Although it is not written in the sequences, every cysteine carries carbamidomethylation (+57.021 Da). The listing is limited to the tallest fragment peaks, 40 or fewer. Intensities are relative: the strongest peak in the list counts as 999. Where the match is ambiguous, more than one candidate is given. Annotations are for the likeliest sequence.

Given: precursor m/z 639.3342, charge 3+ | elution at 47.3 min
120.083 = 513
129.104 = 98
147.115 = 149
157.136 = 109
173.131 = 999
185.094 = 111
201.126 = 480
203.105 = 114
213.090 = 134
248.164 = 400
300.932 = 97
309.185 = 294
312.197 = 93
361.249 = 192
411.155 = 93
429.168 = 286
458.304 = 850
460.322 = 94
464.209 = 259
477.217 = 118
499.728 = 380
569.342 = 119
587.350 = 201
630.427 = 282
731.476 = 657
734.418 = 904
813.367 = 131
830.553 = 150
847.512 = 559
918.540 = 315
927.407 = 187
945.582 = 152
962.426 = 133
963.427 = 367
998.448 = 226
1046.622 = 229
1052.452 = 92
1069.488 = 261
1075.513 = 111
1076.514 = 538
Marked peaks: 120.083 Imm-F; 129.104 y1-H2O; 147.115 y1; 248.164 y2; 312.197 internal PIT; 361.249 y3; 458.304 y4; 464.209 b8++; 499.728 b9++; 569.342 y5-H2O; 587.350 y5; 734.418 y6; 813.367 b7; 918.540 y8; 927.407 b8; 998.448 b9; 1052.452 b10-NH3; 1069.488 b10
Putative peptide: LTHQSMDNAALFEPITK 99%
Chemical formula: C84H134N22O27S
Theoretical neutral mass: 1914.9509 Da
Error: +15.5 ppm
Bonds covered: 10 of 16
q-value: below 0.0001
Neutral mass: 1914.981 Da
Residues the ladder does not order: L1-D7

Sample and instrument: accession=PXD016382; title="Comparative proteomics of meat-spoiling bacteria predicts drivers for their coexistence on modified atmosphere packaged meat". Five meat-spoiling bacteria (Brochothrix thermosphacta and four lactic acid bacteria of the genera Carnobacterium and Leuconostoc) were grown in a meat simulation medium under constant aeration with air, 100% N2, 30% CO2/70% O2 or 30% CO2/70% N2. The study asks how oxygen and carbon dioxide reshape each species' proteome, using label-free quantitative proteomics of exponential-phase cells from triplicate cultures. Recorded for this sample: material: bacterial cells; medium: meat simulation medium; time: exponential growth phase. The peptides come from proteins digested with trypsin. Instrument used: Q Exactive HF-X. Fragmentation used: HCD.